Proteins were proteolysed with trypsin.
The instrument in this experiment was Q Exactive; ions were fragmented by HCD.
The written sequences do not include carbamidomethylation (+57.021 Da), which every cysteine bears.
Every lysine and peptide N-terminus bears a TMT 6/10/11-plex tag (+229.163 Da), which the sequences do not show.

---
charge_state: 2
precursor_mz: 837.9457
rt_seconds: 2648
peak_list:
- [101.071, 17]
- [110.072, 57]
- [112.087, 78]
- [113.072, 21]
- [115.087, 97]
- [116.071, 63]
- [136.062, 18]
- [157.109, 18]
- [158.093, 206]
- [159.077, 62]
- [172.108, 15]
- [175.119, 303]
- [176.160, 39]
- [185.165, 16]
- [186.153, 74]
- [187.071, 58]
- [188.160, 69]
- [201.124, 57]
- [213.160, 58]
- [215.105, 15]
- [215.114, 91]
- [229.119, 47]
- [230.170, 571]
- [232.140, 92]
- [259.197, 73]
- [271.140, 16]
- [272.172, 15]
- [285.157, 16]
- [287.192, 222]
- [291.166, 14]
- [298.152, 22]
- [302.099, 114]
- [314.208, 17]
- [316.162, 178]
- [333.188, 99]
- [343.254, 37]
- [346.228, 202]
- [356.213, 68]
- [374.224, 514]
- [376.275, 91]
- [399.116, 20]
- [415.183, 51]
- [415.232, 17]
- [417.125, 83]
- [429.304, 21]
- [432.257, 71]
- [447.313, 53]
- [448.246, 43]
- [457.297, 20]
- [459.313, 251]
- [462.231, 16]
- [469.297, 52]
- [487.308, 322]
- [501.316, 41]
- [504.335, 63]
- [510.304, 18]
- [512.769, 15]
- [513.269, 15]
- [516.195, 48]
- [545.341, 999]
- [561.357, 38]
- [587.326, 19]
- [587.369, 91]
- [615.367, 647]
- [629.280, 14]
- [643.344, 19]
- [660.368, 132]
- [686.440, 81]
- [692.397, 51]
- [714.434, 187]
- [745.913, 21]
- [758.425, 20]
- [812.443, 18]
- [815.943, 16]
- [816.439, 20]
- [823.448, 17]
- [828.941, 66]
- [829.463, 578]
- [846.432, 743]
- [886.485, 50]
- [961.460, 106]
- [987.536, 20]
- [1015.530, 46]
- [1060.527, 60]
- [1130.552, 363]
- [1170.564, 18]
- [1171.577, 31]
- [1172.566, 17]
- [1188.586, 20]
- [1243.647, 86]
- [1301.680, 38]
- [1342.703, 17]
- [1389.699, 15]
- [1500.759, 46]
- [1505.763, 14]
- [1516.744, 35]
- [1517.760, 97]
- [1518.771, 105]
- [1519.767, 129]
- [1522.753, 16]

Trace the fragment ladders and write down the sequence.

A precursor at m/z 837.9457 with charge 2+ means a neutral mass of 1673.877 Da.

The y ions, taken from the C-terminus, build up from water plus a proton (19.018):
y1 175.119: +156.101 = R
y2 232.140: +57.021 = G
y3 333.188: +101.048 = T
y4 432.257: +99.069 = V
y5 545.341: +113.084 = L/I
y6 660.368: +115.027 = D
y(n) 846.432: +186.064 = tentatively W, or A + D, or E + G, order unknown
y(n) 961.460: +115.028 = D
y(n) 1060.527: +99.067 = V
y(n) 1188.586: +128.059 = Q
y(n) 1301.680: +113.094 = L/I
Subtract the last y ion from the whole peptide (MH+): 373.20 = tentatively G + S, after taking off the terminal +229.16, order unknown

b ladder from the N-terminus, baseline proton = 1.007:
b1 287.192: +286.185 = G with the terminal +229.16
b2 374.224: +87.032 = S
b3 487.308: +113.084 = L/I
b4 615.367: +128.059 = Q
b5 714.434: +99.067 = V
b6 829.463: +115.029 = D
b7 886.485: +57.022 = G
b8 1015.530: +129.045 = E
b9 1130.552: +115.022 = D
b10 1243.647: +113.095 = L/I
b11 1342.703: +99.056 = V
Step from the final b ion to the whole peptide (MH+ - H2O): 314.17 = residues not identified by this step

Matched to GSIQVDGEDLVTGR, 1673.879 Da calc. The mass differences alone cannot distinguish L from I.

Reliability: very strong, 99%
Matched peaks:
ion	m/z
y1	175.119
y2	232.140
y3	333.188
y4	432.257
y5	545.341
y6	660.368
y8	846.432
y9	961.460
y10	1060.527
y11	1188.586
y12	1301.680
b1	287.192
b2	374.224
b3	487.308
b4	615.367
b5	714.434
b6	829.463
b7	886.485
b8	1015.530
b9	1130.552
b10	1243.647
b11	1342.703
y1-H2O	157.109
y1-NH3	158.093
y2-NH3	215.114
y3-NH3	316.162
y4-NH3	415.232
y6-NH3	643.344
b2-H2O	356.213
b3-H2O	469.297
b6-NH3	812.443
a1	259.197
a2	346.228
a3	459.313
a4	587.369
a5	686.440
a8	987.536
p-H2O(2+)	828.941
internal TG	159.077
internal LV-CO	185.165
internal GE	187.071
internal SI	201.124
internal LV	213.160
internal VD	215.105
internal DL	229.119
internal DGE	302.099
internal LVT	314.208
internal GEDL	415.183
internal DGED	417.125
Q immonium	101.071
R-NH3 immonium	112.087
cleaved tag	230.170